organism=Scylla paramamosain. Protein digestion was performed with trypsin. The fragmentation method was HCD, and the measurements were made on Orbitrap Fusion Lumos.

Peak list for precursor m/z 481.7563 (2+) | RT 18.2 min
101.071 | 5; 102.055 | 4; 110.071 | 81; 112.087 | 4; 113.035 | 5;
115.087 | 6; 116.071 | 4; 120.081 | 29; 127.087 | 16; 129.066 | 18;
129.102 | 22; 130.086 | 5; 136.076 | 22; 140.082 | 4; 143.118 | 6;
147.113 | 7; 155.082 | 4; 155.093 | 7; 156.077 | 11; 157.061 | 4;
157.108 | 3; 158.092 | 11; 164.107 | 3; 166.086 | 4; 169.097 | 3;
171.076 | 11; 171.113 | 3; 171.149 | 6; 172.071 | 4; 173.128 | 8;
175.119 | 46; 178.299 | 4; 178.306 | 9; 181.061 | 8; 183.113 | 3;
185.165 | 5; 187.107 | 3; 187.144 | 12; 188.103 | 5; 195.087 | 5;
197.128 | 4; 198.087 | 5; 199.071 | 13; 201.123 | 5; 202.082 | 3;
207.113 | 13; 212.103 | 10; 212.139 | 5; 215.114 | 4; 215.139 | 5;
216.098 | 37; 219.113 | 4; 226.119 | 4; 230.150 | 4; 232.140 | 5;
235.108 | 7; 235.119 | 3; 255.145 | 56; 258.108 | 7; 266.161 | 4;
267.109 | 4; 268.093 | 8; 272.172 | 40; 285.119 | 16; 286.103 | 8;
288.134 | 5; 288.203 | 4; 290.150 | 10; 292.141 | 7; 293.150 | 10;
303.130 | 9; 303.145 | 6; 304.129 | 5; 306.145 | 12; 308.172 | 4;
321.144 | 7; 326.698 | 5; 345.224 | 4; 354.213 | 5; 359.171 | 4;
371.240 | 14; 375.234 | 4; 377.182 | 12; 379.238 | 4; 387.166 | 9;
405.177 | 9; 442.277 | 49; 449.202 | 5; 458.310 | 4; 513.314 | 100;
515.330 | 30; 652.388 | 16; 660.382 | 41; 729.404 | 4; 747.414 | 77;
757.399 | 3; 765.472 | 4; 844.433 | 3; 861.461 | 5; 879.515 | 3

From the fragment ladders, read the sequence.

For the precursor at m/z 481.7563 in charge state 2+, the neutral mass is 961.498 Da.

y series from the C-terminal end, starting value H2O + H+ (19.018):
y1 175.119: +156.101 = R
y2 272.172: +97.053 = P
y3 371.240: +99.068 = V
y4 442.277: +71.037 = A
y5 513.314: +71.037 = A
y6 660.382: +147.068 = F
y7 747.414: +87.032 = S
y8 861.461: +114.047 = N
Last y ion to MH+: 101.04 = T

Reading the b ions from the N-terminus, with a proton (1.007) as the start:
b2 216.098: +215.091 = a gap consistent with N + T, or Q + S
b3 303.130: +87.032 = S

The peptide comes out as TNSFAAVPR, calculated mass 961.498 Da.

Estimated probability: 99%
What each peak is: 112.087 is immonium R-NH3, 120.081 is immonium F, 143.118 is internal AV-CO, 157.108 is y1-H2O, 158.092 is y1-NH3, 171.113 is internal AV, 175.119 is y1, 188.103 is a2, 197.128 is internal VP, 198.087 is b2-H2O, 199.071 is b2-NH3, 202.082 is internal NS, 207.113 is internal SF-CO, 216.098 is b2, 219.113 is internal FA, 235.108 is internal SF, 255.145 is y2-NH3, 272.172 is y2, 285.119 is b3-H2O, 286.103 is b3-NH3, 288.134 is internal SFA-H2O, 290.150 is internal FAA, 303.130 is b3, 306.145 is internal SFA, 354.213 is y3-NH3, 371.240 is y3, 377.182 is internal SFAA, 442.277 is y4, 513.314 is y5, 660.382 is y6, 729.404 is y7-H2O, 747.414 is y7, 844.433 is y8-NH3, 861.461 is y8